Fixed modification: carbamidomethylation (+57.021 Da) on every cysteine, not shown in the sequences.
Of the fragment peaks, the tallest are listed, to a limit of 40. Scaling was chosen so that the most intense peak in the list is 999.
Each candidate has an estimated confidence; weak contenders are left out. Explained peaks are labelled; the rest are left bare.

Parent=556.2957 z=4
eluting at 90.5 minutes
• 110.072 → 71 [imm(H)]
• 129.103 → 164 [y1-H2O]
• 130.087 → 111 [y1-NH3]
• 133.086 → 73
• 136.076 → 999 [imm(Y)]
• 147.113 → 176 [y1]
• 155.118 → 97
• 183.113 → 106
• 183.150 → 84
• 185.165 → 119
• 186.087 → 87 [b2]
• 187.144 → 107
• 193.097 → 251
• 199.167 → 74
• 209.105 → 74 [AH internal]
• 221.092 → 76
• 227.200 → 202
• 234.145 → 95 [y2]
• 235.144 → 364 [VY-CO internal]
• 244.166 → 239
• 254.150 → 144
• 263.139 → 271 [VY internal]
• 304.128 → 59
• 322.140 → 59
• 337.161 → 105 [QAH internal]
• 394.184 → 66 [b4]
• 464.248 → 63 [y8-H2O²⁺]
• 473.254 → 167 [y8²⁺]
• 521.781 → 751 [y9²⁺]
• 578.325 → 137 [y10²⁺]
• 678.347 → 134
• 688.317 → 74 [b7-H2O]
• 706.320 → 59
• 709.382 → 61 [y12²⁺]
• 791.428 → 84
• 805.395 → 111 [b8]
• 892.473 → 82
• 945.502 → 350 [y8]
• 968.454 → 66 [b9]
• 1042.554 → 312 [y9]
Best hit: GQAHQPSVYVLPPSREELSK
Assignment confidence: high
Modified residues: none
Calculated monoisotopic mass: 2221.1491 Da
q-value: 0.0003
Stretches of unproven order: G1-Q2, A3-H4, Q5-V8, P13-L18

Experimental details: The sample was obtained from Canis lupus familiaris. Proteins were cut into peptides with trypsin. Mass spectrometer: Q Exactive.